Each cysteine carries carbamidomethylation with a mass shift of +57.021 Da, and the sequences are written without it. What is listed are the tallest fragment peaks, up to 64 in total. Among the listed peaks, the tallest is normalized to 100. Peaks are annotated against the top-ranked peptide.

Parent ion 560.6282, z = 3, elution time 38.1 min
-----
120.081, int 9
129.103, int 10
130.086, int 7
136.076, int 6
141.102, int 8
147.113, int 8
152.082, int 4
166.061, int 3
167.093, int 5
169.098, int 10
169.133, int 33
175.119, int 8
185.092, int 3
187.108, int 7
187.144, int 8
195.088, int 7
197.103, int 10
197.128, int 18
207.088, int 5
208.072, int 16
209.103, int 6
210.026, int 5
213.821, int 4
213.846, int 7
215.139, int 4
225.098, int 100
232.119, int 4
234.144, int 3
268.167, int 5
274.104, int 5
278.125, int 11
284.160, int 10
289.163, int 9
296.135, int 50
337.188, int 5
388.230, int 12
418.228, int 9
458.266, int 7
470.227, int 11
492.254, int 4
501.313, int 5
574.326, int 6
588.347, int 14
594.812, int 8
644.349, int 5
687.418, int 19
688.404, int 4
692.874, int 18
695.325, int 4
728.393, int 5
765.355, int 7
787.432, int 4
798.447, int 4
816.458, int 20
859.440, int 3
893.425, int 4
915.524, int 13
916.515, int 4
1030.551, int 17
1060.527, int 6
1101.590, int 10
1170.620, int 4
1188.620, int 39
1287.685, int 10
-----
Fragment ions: 129.103 is y1-18, 130.086 is y1-17, 141.102 is internal AP-28, 147.113 is y1, 169.098 is internal AP, 169.133 is internal PV-28, 185.092 is internal PS, 187.108 is internal VS, 197.103 is a2, 197.128 is internal PV, 207.088 is b2-18, 209.103 is internal HA, 225.098 is b2, 234.144 is y2, 268.167 is internal APV, 274.104 is internal SAD, 278.125 is b3-18, 284.160 is internal PVS, 296.135 is b3, 418.228 is y4, 458.266 is y8(2+), 470.227 is internal PVSAD, 492.254 is b5, 574.326 is y5, 594.812 is y11(2+), 644.349 is y12(2+), 687.418 is y6, 692.874 is y13(2+), 728.393 is y14(2+), 765.355 is b8, 798.447 is y7-18, 816.458 is y7, 915.524 is y8, 1030.551 is y9, 1101.590 is y10, 1170.620 is y11-18, 1188.620 is y11, 1287.685 is y12
Peptide call: SHAPVSADVELRPSSK
Reliability: 99%
Modifications: none
Molecular formula: C71H118N22O25
Explained intensity: 76%
Backbone bonds with an ion: 13 of 15
From protein: Nuclear protein MDM1 (Mdm1, Q9D067)
Location: 145-160
Neutral mass: 1678.863 Da
Order not fixed by the main ion series: S1-H2, P13-S14

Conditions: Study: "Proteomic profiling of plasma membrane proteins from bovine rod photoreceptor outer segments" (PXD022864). Organisms in this study: Bos taurus and Mus musculus. Recorded for this sample: material: retina serial section; section number: 2. Protease: trypsin. Note that the data were acquired on Q Exactive HF with HCD fragmentation.